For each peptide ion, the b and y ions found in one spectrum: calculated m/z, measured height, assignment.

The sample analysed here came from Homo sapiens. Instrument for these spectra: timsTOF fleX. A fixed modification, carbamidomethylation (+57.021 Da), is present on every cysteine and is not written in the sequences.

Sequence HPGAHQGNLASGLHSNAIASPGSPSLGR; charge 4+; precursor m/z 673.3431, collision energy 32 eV
628.295	60	b(6)
673.363	17	y(7)
799.359	59	b(8)
810.926	13	y(17)++
825.398	77	b(17)++
857.448	13	y(9)
881.940	81	b(18)++
889.961	100	y(19)++
917.459	33	b(19)++
928.485	55	y(10)
946.503	69	y(20)++
960.975	53	b(20)++
1032.035	62	y(22)++
1038.012	79	b(22)++
1041.569	31	y(11)
1070.513	17	b(11)
1112.606	29	y(12)

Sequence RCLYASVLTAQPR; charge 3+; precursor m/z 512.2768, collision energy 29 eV
784.468	100	y(7)
850.424	18	b(7)
871.500	16	y(8)
942.537	98	y(9)
963.508	84	b(8)
1064.556	39	b(9)

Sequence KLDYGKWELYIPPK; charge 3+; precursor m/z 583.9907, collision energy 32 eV
802.430	46	b(13)++
859.492	52	y(7)
891.472	85	b(7)
1020.515	63	b(8)
1045.572	100	y(8)
1133.599	28	b(9)

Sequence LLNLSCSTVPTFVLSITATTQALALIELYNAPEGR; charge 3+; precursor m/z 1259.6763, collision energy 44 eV
889.445	47	b(8)
919.463	64	y(8)
930.497	13	y(17)++
988.513	100	b(9)
1048.506	62	y(9)
1161.590	35	y(10)